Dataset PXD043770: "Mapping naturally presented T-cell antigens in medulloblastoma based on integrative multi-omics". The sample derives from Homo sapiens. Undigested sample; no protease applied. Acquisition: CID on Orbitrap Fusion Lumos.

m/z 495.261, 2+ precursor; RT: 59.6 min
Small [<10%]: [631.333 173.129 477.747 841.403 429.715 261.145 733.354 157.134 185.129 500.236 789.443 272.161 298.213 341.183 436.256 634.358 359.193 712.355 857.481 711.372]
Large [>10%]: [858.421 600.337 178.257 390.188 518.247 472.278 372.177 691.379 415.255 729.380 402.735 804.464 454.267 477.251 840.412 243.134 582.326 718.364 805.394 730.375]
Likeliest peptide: ALSSLQEEL
Reliability: 95%
Formula: C42H72N10O17; Cleavages seen: 7 of 8; Protein match: Cell cycle progression protein 1 (CCPG1, Q9ULG6); Residues: 320-328; Protein's organism: Homo sapiens
Ions assigned: 157.134 (a2), 185.129 (b2), 243.134 (y2-H2O), 261.145 (y2), 272.161 (b3), 341.183 (b4-H2O), 359.193 (b4), 372.177 (y3-H2O), 390.188 (y3), 454.267 (b5-H2O), 472.278 (b5), 500.236 (y4-H2O), 518.247 (y4), 582.326 (b6-H2O), 600.337 (b6), 631.333 (y5), 711.372 (b7-H2O), 712.355 (b7-NH3), 718.364 (y6), 729.380 (b7), 805.394 (y7), 840.412 (b8-H2O), 841.403 (b8-NH3), 858.421 (b8)